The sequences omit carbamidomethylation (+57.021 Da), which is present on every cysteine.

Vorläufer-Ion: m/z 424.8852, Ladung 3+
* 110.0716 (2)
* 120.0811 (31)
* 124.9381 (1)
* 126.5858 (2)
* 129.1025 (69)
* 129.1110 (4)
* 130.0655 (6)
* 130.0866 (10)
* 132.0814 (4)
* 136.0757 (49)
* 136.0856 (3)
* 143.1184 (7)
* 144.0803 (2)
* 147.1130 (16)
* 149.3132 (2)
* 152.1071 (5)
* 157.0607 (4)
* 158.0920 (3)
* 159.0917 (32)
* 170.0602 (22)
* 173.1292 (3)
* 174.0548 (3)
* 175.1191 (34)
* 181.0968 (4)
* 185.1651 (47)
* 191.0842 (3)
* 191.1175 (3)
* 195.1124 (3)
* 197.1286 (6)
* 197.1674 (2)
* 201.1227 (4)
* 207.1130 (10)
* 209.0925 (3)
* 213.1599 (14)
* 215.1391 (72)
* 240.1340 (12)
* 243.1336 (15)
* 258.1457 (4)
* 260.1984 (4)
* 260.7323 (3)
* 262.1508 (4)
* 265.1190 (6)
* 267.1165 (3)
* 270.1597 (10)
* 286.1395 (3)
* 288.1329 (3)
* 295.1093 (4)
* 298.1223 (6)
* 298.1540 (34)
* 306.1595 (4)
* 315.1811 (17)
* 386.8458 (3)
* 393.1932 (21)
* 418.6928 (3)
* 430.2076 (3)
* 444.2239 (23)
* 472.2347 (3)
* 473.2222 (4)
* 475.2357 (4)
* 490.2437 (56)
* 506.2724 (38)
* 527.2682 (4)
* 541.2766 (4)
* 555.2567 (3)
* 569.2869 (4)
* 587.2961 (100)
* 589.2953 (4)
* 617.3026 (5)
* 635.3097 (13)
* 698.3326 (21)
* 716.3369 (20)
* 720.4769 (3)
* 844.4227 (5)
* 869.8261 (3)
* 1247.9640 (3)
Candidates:
1. LEWKEPPSMR 0.99
Molecular formula: C57H89N15O16S
Monoisotopic mass: 1271.6332 Da
Backbone bonds with an ion: 7 of 9
Taxon: Homo sapiens
Neutral mass: 1271.634 Da
Residues the ladder does not order: L1-E2, W3-K4
Labelled peaks:
y(1)-NH3: 158.0920
Imm-W: 159.0917
y(1): 175.1191
int. PP: 195.1124
a(2): 215.1391
int. KE-H2O: 240.1340
b(2): 243.1336
int. KE: 258.1457
y(2): 306.1595
int. WK: 315.1811
y(3): 393.1932
int. EWK: 444.2239
y(4)-H2O: 472.2347
y(4)-NH3: 473.2222
b(8)-H2O++: 475.2357
y(4): 490.2437
int. WKEP: 541.2766
y(5)-H2O: 569.2869
y(5): 587.2961
y(6)-H2O: 698.3326
y(6): 716.3369

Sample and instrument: organism=Homo sapiens. The fragmentation method was HCD.